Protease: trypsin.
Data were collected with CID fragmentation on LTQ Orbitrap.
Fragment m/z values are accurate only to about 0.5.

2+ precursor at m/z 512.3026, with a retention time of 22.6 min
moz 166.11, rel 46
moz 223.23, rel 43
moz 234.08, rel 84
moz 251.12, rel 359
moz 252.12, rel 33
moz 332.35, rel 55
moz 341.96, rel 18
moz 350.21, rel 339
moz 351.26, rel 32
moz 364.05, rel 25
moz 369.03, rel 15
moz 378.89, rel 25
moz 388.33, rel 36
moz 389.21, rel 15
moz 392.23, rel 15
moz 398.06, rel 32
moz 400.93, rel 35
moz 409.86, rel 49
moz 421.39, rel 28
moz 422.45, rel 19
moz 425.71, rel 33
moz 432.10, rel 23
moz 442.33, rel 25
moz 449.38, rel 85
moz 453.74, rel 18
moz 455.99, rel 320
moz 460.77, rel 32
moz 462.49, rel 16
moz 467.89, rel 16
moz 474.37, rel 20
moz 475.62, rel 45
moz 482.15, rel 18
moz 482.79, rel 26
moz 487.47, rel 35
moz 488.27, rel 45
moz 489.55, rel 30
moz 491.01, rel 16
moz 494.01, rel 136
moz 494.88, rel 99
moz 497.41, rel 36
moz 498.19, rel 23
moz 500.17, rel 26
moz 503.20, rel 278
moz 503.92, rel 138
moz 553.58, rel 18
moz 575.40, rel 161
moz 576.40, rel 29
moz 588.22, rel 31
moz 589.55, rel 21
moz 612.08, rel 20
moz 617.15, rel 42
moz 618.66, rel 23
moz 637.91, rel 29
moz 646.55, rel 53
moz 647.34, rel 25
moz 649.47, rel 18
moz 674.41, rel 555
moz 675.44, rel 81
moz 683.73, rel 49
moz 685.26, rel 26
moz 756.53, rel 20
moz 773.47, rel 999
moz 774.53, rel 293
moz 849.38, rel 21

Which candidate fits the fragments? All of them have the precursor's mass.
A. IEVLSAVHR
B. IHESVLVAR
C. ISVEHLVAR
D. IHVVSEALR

D. Per candidate, the matched b and y ions number 5 for A, 6 for B, 3 for C and 11 for D.

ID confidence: 0.99
Annotation: a2 at 223.23; b2 at 251.12; b3-H2O at 332.35; b3 at 350.21; b3 13C at 351.26; b4 at 449.38; y8++ at 455.99; y4 at 488.27; parent-H2O++ at 503.20; y5 at 575.40; y5 13C at 576.40; y6 at 674.41; y6 13C at 675.44; y7 at 773.47; y7 13C at 774.53